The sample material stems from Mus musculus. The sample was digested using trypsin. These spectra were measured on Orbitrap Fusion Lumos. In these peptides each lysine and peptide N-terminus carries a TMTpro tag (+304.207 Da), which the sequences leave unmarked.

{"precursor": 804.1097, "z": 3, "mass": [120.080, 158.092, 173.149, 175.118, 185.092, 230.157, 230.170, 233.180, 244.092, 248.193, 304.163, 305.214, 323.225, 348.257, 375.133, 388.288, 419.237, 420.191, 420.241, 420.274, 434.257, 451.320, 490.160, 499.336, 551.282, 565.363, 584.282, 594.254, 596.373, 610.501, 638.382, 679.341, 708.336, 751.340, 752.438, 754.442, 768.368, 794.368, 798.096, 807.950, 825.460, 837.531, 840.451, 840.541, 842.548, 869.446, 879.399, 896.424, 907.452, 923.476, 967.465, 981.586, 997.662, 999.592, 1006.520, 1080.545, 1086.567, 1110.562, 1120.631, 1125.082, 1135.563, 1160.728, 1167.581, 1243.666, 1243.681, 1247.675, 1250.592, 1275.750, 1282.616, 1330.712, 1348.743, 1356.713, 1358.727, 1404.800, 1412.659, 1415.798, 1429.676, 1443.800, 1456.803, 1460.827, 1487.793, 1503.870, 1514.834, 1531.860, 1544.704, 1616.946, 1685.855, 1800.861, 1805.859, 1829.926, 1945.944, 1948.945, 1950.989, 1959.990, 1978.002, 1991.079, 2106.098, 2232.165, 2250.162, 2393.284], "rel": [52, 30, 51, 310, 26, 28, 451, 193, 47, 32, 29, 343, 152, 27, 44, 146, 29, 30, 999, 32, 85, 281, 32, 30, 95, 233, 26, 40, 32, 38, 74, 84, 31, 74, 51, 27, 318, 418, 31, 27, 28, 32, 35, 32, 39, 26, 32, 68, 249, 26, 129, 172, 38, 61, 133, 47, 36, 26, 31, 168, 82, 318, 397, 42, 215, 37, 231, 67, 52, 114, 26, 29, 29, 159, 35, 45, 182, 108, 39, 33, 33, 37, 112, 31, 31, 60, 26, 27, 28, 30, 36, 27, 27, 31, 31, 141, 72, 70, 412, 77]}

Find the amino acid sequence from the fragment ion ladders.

The 3+ precursor at m/z 804.1097 corresponds to a neutral mass of 2409.307 Da.

The y series is read from the C-terminus and starts from water plus a proton (19.018):
y1 451.320: +432.302 = K(+304.21)
y2 565.363: +114.043 = N
y3 997.662: +432.299 = K(+304.21)
y4 1160.728: +163.066 = Y
y5 1275.750: +115.022 = D
y6 1404.800: +129.050 = E
y7 1503.870: +99.070 = V
y8 1616.946: +113.076 = L/I
y(n) 1991.079: +374.133 = a stretch that the mass alone does not identify
Delta mass, final y ion to intact peptide (MH+): 419.24 = a mass that would fit D, after taking off the terminal +304.21

The b ladder begins at 1.007 (a proton) and is read from the N-terminus:
b1 420.241: +419.234 = a mass that would fit D, after taking off the terminal +304.21
b2 551.282: +131.041 = M
b3 679.341: +128.059 = Q
b4 794.368: +115.027 = D
b5 907.452: +113.084 = L/I
b6 1006.520: +99.068 = V
b7 1135.563: +129.043 = E
b8 1250.592: +115.029 = D
b(n) 1959.990: +709.398 = a stretch that the mass alone does not identify
Final b -> MH+ less water: 432.31 = K(+304.21)

Putting the steps together: (419.234 Da)MQDLVEDYKNK. This is not a full sequence. Each L may be isoleucine.

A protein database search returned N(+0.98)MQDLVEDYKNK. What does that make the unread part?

419.234: (+304.21)-N(+0.98), 419.234 by calculation
Peptide mass: 2409.303 Da (calculated).

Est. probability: 99%
Annotation: cleaved tag (305.21) | int. MQD (375.13) | b1 (420.24) | y1 (451.32) | y3 2+ (499.34) | b2 (551.28) | y2 (565.36) | y5 2+ (638.38) | b3 (679.34) | y7 2+ (752.44) | b4 (794.37) | b5 (907.45) | b10 2+ (923.48) | y3 (997.66) | b6 (1006.52) | b7 (1135.56) | y4 (1160.73) | b8 (1250.59) | y5 (1275.75) | y6 (1404.80) | y7 (1503.87) | y8 (1616.95) | b11 (1959.99) | y11 (1991.08)